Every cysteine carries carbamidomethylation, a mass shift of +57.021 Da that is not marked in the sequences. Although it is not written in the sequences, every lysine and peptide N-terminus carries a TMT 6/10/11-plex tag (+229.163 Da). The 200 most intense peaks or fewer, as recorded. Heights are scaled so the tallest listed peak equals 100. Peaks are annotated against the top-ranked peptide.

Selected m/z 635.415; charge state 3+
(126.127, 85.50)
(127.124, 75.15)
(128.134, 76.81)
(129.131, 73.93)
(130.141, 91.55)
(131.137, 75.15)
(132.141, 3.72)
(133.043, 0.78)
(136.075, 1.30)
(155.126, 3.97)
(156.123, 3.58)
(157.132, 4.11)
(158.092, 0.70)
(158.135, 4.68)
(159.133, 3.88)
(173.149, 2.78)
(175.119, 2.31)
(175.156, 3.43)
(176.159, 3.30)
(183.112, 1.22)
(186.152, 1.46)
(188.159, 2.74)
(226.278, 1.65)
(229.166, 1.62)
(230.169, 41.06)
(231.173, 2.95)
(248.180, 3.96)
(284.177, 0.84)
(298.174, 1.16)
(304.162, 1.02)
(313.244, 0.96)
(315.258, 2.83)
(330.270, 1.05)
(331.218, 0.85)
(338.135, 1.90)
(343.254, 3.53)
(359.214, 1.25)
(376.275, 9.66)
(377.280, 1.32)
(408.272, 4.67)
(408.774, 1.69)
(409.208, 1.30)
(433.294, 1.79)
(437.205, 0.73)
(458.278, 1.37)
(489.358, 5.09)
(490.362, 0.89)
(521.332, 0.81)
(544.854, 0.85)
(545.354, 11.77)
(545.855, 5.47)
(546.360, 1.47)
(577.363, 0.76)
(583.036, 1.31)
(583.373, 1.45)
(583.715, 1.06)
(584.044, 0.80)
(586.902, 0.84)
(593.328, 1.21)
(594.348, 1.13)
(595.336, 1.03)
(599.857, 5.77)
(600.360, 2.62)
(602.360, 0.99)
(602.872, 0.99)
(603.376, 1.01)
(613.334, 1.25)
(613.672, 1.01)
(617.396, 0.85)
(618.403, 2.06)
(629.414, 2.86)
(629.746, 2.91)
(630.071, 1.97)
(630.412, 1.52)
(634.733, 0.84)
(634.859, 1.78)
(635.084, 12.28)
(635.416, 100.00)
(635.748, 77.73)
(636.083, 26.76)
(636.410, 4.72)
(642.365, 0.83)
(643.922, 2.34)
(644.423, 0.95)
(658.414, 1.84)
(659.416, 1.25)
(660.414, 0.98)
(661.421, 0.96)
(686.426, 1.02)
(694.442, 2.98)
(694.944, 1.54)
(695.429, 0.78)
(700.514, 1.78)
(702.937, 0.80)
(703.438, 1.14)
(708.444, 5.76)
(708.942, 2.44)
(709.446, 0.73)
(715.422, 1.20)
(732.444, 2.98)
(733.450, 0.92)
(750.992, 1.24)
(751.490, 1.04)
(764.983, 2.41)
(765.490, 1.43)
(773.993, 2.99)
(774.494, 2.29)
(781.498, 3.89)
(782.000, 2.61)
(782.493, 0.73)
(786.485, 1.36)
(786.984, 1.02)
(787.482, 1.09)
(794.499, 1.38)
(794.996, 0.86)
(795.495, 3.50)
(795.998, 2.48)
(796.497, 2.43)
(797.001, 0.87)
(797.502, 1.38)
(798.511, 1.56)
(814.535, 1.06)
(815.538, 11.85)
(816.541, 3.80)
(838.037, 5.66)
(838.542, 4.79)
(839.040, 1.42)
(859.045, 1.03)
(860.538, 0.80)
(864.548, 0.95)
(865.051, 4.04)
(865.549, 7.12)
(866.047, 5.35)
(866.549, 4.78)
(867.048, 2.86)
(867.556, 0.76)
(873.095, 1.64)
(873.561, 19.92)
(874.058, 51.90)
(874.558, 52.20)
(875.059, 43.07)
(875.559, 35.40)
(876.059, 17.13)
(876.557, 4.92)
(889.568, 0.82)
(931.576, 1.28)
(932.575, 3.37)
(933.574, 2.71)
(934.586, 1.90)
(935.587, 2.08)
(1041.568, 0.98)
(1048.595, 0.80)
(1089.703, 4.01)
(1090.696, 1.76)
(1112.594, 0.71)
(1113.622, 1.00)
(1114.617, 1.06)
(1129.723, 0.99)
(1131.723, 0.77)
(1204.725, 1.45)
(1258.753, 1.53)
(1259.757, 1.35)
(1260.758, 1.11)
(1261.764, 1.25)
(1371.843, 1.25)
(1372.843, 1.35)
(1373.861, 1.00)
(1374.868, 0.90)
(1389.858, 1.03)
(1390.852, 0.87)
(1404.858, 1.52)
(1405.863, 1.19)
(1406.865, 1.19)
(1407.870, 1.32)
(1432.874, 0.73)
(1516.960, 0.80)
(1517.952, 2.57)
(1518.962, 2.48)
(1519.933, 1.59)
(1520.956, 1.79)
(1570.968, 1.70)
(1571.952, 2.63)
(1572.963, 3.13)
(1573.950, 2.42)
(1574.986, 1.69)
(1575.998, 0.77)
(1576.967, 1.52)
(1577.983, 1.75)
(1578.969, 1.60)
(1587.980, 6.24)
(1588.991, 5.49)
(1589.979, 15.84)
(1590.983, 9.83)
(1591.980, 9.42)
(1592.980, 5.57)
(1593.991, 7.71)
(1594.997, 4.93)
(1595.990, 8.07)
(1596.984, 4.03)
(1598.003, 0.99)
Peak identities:
376.28  y1
489.36  y2
618.40  y3
732.44  y4
1089.70  y5
545.35  y5++
1204.73  y6
602.87  y6++
781.50  y7++
521.33  y7+++
343.25  b1
700.51  b2
815.54  b3
408.27  b3++
586.90  b4++
643.92  b5++
708.44  b6++
764.98  b7++
715.42  y4-NH3
798.51  b3-NH3
315.26  a1
629.41  precursor-H2O+++
635.42  precursor+++
230.17  whole tag
126.13  reporter
127.12  reporter
128.13  reporter
129.13  reporter
130.14  reporter
131.14  reporter
132.14  reporter isotope
231.17  whole tag isotope
377.28  y1 isotope
408.77  b3++ isotope
490.36  y2 isotope
545.86  y5++ isotope
546.36  y5++ 2nd isotope
603.38  y6++ isotope
629.75  precursor-H2O+++ isotope
635.75  precursor+++ isotope
636.08  precursor+++ 2nd isotope
644.42  b5++ isotope
708.94  b6++ isotope
709.45  b6++ 2nd isotope
733.45  y4 isotope
765.49  b7++ isotope
782.00  y7++ isotope
816.54  b3 isotope
Top candidate: IKDKNELK
Confidence in the match: 99%
Could also be: nothing close
Modified residues: only the fixed ones; Formula: C75[13C]16H158N16[15N]4O22; Matched intensity: 60%; Bonds covered: 7 of 7; Observed mass: 1903.223 Da; Stretches of unproven order: none

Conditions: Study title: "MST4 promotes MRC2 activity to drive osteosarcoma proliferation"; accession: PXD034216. The sample comes from Homo sapiens. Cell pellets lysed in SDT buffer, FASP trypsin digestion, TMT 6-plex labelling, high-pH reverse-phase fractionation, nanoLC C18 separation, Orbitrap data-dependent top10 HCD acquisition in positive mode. Sample details: strain: SaOS-2; material: osteosarcoma cells; tmt mix: MST4 overexpression and empty vector control, three replicates each. The protein sample was treated with trypsin for digestion. How were the spectra acquired? On Orbitrap Fusion, using HCD.